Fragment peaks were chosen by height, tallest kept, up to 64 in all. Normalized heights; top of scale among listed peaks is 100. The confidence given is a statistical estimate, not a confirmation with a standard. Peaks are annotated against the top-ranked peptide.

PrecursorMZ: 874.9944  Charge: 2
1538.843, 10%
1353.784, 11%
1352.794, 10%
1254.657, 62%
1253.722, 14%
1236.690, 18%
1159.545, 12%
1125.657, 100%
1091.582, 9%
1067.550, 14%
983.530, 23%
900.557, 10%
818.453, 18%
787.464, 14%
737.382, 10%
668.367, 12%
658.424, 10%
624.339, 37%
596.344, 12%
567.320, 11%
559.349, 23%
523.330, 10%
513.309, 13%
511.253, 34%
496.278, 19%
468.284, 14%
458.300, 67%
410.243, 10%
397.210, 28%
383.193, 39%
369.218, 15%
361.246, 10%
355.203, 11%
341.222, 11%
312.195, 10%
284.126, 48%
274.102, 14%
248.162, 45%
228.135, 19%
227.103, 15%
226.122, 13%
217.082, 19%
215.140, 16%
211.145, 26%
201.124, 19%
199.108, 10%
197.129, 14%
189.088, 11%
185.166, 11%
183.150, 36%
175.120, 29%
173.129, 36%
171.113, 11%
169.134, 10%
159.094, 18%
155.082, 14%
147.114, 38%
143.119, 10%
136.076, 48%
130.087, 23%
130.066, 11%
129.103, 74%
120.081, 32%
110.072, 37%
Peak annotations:
y1+	147.114
y2+	248.162
y3+	361.246
y4+	458.300
y5+	559.349
y6+	658.424
y7+	787.464
y10+	1125.657
y11+	1253.722
y12+	1352.794
y14+	1538.843
y15++	818.453
b2+	211.145
b4+	397.210
b5+	496.278
b6+	624.339
b10+	1091.582
y1-H2O+	129.103
y1-NH3+	130.087
y11-NH3+	1236.690
a2+	183.150
a4+	369.218
a5+	468.284
a6+	596.344
int(PG)	155.082
int(TP-CO)	171.113
int(VT-CO)	173.129
int(IT-H2O)	197.129
int(TP)	199.108
int(VT)	201.124
int(IT)	215.140
int(QP)	226.122
int(VQ)	228.135
int(PGE)	284.126
int(TPI)	312.195
int(PGEV)	383.193
int(PGEVQ)	511.253
int(PQLEV)	567.320
int(PQLEVT)	668.367
Likeliest peptide: LPGEVQPQLEVTPITK
Assignment confidence: 0.99
PTMs: none; Calculated monoisotopic mass: 1747.9720 Da; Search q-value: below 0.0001

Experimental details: Protease: trypsin. Fragmentation = HCD.